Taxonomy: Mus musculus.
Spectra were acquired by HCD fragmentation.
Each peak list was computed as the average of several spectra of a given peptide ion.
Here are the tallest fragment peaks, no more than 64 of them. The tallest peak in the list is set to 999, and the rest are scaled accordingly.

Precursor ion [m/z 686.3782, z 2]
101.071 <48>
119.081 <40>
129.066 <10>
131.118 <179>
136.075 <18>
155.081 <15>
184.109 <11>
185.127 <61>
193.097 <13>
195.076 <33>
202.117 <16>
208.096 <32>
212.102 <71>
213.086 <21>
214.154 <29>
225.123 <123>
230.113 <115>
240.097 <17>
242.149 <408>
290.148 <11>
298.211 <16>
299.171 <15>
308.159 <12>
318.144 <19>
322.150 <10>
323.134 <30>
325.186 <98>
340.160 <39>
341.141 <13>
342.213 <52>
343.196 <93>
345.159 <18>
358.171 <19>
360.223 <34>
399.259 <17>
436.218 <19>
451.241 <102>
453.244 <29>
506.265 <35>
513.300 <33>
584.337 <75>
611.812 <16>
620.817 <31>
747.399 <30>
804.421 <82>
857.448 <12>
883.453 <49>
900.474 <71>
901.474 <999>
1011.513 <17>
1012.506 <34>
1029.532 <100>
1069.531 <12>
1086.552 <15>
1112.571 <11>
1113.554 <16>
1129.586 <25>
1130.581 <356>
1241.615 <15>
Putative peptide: LQTQQRIYHGK
Match confidence: 0.90
Other contenders: -
Calculated mass: 1370.7419 Da; Bond coverage: 3 of 10; Residues whose order the peaks leave open: L1-Q2, Q5-K11
Fragment annotation: 101.071 imm Q, 136.075 imm Y, 214.154 a2, 225.123 b2-NH3, 242.149 b2, 325.186 b3-H2O, 343.196 b3, 451.241 y7++, 453.244 b4-H2O, 620.817 y10-H2O++, 901.474 y7, 1012.506 y8-NH3, 1029.532 y8, 1112.571 y9-H2O, 1113.554 y9-NH3, 1130.581 y9, 1241.615 y10-NH3